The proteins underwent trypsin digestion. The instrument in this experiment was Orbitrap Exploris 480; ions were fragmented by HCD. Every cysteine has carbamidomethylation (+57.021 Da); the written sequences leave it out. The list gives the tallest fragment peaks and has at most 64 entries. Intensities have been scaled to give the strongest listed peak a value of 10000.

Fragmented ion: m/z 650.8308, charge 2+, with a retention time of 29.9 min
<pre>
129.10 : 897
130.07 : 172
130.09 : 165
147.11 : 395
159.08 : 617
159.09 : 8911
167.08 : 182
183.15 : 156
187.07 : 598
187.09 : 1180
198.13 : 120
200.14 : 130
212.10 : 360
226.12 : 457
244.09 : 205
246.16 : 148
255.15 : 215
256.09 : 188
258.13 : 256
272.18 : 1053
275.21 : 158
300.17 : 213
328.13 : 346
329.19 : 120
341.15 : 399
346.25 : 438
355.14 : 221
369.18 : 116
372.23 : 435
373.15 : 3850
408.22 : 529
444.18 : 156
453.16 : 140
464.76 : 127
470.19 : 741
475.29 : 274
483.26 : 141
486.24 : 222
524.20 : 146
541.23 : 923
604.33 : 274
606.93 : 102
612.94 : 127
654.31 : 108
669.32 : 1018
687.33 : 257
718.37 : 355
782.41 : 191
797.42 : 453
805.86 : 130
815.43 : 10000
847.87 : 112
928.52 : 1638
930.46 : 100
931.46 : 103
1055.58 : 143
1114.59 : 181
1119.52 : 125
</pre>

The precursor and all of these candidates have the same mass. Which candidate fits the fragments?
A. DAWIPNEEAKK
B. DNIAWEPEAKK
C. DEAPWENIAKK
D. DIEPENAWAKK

Candidate A: DAWIPNEEAKK. Matched b and y fragment ions: 14 for A, 4 for B, 3 for C and 3 for D.

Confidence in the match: very strong
Labelled peaks: y1-H2O (129.10), y1-NH3 (130.09), y1 (147.11), a2 (159.08), imm. W (159.09), b2 (187.07), internal AK (200.14), internal PN (212.10), internal NE (244.09), internal AW (258.13), internal WI-CO (272.18), y2 (275.21), internal WI (300.17), internal EAK (329.19), internal PNE (341.15), y3 (346.25), b3-H2O (355.14), b3 (373.15), y7 2+ (408.22), internal NEEA (444.18), y8 2+ (464.76), internal PNEE (470.19), y4 (475.29), b4 (486.24), internal PNEEA (541.23), y5 (604.33), internal PNEEAK (669.32), y6 (718.37), y7-H2O (797.42), y7 (815.43), y8 (928.52), y9 (1114.59)